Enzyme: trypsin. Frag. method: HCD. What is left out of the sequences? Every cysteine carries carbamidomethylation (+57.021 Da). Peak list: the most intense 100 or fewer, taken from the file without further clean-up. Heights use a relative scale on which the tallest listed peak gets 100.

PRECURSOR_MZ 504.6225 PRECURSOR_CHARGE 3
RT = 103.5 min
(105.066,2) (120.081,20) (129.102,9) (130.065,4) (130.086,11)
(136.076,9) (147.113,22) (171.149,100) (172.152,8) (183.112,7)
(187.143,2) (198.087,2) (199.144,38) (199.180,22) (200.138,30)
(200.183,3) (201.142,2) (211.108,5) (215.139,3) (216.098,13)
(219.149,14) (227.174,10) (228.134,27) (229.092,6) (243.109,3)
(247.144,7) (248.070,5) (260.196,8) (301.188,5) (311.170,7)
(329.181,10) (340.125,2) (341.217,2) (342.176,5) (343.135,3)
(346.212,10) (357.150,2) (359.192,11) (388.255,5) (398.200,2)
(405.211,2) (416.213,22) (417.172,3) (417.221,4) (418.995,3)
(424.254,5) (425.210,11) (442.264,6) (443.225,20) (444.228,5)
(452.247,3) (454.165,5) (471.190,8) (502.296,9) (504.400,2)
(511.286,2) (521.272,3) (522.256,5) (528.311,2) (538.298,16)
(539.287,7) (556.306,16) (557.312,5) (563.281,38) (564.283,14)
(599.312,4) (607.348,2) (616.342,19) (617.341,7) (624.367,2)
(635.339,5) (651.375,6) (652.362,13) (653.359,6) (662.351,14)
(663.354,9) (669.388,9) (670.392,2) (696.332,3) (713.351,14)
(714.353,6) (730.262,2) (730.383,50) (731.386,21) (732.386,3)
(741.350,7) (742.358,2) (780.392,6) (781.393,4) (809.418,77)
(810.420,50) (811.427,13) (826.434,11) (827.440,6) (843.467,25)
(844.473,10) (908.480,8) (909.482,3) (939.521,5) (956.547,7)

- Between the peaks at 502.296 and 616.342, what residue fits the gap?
  A difference of 114.046 is observed; it matches asparagine (N), residue mass 114.043.

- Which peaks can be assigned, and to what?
  129.102 = y1-H2O, 130.086 = y1-NH3, 147.113 = y1, 200.138 = a2, 201.142 = a2 13C, 211.108 = b2-NH3, 228.134 = b2, 260.196 = y2, 311.170 = int(LNT-H2O), 329.181 = int(LNT), 341.217 = int(LLN), 342.176 = b3, 343.135 = int(NNN), 357.150 = int(NNQ), 388.255 = y3, 425.210 = b4-H2O, 442.264 = int(LNTL), 443.225 = b4, 444.228 = b4 13C, 471.190 = int(NNNQ), 502.296 = y4, 528.311 = a5, 538.298 = b5-H2O, 539.287 = b5-NH3, 556.306 = b5, 557.312 = b5 13C, 599.312 = y5-NH3, 616.342 = y5, 617.341 = y5 13C, 651.375 = b6-H2O, 652.362 = b6-NH3, 669.388 = b6, 670.392 = b6 13C, 713.351 = y6-NH3, 714.353 = y6-NH3 13C, 730.383 = y6, 731.386 = y6 13C, 732.386 = y6 13C2, 826.434 = y7-NH3, 827.440 = y7-NH3 13C, 843.467 = y7, 844.473 = y7 13C, 939.521 = y8-NH3, 956.547 = y8

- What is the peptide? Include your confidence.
  NLNTLLLNNNQIK 99%

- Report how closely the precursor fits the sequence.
  By calculation the m/z is 504.6229, which means an error of -0.7 ppm.

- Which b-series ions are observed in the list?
  b2, b3, b4, b5 and b6.

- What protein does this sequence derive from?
  Peroxidasin homolog (PXDN, Q92626), residues 87 to 99.